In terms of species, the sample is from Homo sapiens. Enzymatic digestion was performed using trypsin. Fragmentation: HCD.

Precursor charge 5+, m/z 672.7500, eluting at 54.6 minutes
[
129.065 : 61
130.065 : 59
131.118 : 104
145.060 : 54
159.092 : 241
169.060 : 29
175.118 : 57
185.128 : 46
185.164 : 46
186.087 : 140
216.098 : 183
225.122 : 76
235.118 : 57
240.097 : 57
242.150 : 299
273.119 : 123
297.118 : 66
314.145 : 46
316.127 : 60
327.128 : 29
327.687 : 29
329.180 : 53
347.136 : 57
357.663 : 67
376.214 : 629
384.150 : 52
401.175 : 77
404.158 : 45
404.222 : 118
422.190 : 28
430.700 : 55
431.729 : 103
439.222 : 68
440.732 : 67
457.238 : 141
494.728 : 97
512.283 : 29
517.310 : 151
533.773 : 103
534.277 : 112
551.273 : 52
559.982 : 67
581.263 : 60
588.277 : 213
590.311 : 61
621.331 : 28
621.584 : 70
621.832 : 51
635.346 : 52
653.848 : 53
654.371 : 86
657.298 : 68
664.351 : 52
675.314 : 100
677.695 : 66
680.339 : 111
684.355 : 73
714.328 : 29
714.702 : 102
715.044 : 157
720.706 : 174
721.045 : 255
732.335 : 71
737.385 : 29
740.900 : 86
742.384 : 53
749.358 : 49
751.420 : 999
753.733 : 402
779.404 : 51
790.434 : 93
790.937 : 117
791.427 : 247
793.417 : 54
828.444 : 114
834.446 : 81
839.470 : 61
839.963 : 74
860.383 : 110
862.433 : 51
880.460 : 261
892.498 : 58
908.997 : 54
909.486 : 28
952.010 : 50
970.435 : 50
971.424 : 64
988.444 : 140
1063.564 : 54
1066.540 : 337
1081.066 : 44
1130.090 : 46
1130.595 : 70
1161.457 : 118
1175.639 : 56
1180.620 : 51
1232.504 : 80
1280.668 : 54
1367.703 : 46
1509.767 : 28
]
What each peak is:
int SG: 145.060
imm W: 159.092
y1: 175.118
int GQ: 186.087
int QS: 216.098
b2-NH3: 225.122
int PH: 235.118
b2: 242.150
int SGQ: 273.119
int GQQ: 314.145
int WE: 316.127
y5²⁺: 327.687
b3: 329.180
int SQM: 347.136
y6²⁺: 376.214
int SGQQ: 401.175
int QMSG: 404.158
y3: 404.222
y7-H2O²⁺: 431.729
b4-H2O: 439.222
y7²⁺: 440.732
b4: 457.238
y4: 517.310
y8²⁺: 533.773
y8²⁺ 13C: 534.277
b5: 588.277
y9²⁺: 590.311
y5: 654.371
b6-H2O: 657.298
b6: 675.314
y17³⁺: 677.695
y11²⁺: 684.355
b7-H2O: 714.328
y18³⁺: 720.706
y18³⁺ 13C: 721.045
b7: 732.335
y12²⁺: 740.900
y6: 751.420
y19³⁺: 753.733
y13²⁺: 790.434
y13²⁺ 13C: 790.937
y20³⁺: 791.427
y14²⁺: 839.963
b8: 860.383
y7: 880.460
y16²⁺: 952.010
b9-H2O: 970.435
b9-NH3: 971.424
b9: 988.444
y8: 1066.540
y19²⁺: 1130.090
y19²⁺ 13C: 1130.595
y10: 1280.668
y11: 1367.703
Sequence: LQSQMSGQQLVEQSHVVLSTLWEPHITQR
Confidence: firm, 99%
Lower-ranked matches: none
Formula: C146H235N43O46S
Calculated monoisotopic mass: 3358.7092 Da
Mass error: +1.3 ppm
From protein: Bifunctional coenzyme A synthase (COASY, Q13057)
Species: Homo sapiens
Observed mass: 3358.714 Da